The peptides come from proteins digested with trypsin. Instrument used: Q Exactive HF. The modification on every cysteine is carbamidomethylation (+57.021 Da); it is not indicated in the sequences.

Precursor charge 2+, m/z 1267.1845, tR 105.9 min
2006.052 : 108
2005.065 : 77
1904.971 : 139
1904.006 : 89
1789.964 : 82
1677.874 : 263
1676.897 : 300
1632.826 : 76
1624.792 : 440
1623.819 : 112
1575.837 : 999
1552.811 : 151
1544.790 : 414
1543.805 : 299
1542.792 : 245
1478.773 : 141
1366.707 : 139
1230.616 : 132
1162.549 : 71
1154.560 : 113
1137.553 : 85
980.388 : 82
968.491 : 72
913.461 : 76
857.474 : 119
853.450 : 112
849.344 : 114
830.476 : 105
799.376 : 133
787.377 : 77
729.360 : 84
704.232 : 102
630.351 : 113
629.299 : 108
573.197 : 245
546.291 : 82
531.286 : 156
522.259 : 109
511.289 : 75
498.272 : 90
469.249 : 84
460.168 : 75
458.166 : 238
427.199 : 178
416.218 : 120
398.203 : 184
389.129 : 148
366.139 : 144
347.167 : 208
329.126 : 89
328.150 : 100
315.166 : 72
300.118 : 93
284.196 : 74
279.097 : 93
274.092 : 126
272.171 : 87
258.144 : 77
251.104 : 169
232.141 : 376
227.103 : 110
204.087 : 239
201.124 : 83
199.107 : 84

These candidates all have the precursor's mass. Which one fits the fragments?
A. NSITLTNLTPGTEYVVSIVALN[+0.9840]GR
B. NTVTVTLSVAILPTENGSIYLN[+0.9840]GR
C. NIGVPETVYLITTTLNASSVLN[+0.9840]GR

Final answer: A, NSITLTNLTPGTEYVVSIVALN[+0.9840]GR. Ion matches (b and y): 14 for A, 4 for B and 2 for C.

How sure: confident
Peak assignments:
232.141	y2
347.167	y3
531.286	y5
830.476	y8
1478.773	y14
1575.837	y15
1676.897	y16
1789.964	y17
2005.065	y19
315.166	b3
416.218	b4
630.351	b6
857.474	b8
1904.006	b18
398.203	b4-H2O
511.289	b5-H2O
284.196	int(IVA)
2006.052	y19 M+1